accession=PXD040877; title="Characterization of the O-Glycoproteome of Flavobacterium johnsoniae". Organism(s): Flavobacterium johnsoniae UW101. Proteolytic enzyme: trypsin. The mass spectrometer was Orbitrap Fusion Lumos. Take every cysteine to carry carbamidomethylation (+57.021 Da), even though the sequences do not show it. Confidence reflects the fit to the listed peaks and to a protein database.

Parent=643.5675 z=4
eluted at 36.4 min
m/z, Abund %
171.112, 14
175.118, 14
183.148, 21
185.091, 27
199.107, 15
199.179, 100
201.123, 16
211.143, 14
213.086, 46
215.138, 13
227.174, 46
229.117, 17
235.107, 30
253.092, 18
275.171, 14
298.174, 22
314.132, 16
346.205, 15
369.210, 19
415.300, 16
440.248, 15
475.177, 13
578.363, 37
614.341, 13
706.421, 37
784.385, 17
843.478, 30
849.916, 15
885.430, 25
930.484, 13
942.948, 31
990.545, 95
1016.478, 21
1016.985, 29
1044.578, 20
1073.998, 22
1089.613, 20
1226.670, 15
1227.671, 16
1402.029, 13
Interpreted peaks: 171.112 internal TP-CO | 185.091 internal PD-CO | 199.107 internal TP | 199.179 a2+ | 213.086 internal PD | 215.138 internal IT | 227.174 b2+ | 253.092 internal DH | 314.132 internal TPD | 415.300 y3+ | 475.177 internal PDFD | 578.363 y4+ | 706.421 y5+ | 784.385 b7-H2O+ | 843.478 y6+ | 849.916 y13++ | 885.430 y14++ | 942.948 y15++ | 990.545 y7+ | 1016.478 y16++ | 1016.985 y16++ M+1 | 1073.998 y17++ | 1089.613 y8+ | 1226.670 y9+ | 1227.671 y9+ M+1
Proposed peptide: IITPDFDANENDHVFHQYVLR(+28.03)
Assignment confidence: 0.40